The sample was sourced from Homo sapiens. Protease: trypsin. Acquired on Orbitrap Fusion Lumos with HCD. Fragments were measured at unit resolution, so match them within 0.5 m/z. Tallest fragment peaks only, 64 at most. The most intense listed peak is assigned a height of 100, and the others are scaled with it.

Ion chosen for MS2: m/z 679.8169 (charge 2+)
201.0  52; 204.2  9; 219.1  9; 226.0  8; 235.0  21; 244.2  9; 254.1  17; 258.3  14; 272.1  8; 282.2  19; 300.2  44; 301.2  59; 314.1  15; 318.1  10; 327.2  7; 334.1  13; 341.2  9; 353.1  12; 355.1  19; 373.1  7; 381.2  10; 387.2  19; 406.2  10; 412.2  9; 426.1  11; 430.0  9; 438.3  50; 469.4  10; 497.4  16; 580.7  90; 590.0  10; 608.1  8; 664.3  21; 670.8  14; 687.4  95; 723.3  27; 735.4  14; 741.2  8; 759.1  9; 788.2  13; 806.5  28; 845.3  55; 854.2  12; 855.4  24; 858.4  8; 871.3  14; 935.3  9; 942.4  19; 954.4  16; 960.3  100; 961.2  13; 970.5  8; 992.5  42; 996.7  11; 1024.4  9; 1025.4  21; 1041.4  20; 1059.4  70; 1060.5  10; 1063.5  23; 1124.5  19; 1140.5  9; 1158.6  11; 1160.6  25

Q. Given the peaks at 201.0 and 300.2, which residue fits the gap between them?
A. With a residue mass of 99.1, valine (V) matches the gap of 99.2.

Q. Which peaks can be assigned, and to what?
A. y2 +GK = 204.2, y3 +P = 301.2, y6 +PC(cam)E = 687.4, y7 +T = 788.2, y8 +G = 845.3, y9 +D = 960.3, y10 +V = 1059.4, y11 +V = 1158.6, b2 +EA = 201.0, b3 +V = 300.2, y4-H2O = 412.2, y11-H2O = 1140.5, b3-H2O = 282.2, b4-H2O = 381.2, a3 = 272.1, precursor-H2O^2 = 670.8, y9 M+1 = 961.2, y10 M+1 = 1060.5

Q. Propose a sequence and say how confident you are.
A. EAVVDGTPC(cam)EPGK (99%)